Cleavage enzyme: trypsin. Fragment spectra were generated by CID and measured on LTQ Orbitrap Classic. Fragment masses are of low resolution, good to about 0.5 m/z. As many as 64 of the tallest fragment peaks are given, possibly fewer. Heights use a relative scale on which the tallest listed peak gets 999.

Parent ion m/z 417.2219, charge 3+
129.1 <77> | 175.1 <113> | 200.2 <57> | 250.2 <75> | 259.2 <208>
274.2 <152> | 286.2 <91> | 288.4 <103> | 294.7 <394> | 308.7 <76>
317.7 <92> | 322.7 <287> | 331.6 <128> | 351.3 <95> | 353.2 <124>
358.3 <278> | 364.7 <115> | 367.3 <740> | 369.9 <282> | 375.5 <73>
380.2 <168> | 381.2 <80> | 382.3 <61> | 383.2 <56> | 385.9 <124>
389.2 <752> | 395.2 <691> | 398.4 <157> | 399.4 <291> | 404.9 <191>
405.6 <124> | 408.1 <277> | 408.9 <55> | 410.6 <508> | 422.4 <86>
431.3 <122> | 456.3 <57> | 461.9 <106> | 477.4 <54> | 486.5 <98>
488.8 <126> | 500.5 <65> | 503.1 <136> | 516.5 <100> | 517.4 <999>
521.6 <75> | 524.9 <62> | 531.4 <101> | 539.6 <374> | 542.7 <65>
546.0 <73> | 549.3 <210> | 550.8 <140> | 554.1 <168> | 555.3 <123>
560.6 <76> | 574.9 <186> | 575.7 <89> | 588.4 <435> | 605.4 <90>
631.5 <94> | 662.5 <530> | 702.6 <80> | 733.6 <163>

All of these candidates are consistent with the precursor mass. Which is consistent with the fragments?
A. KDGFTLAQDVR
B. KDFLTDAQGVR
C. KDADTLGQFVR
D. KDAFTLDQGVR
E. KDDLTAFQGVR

A, KDGFTLAQDVR. Counting the matched b and y ions gives 15 for A, 6 for B, 8 for C, 5 for D and 6 for E.

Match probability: 99%
Ions assigned:
* 175.1 = y1
* 274.2 = y2
* 389.2 = y3
* 517.4 = y4
* 259.2 = y4++
* 588.4 = y5
* 294.7 = y5++
* 351.3 = y6++
* 549.3 = b5
* 662.5 = b6
* 367.3 = b7++
* 488.8 = b9++
* 431.3 = b8++ or b4-NH3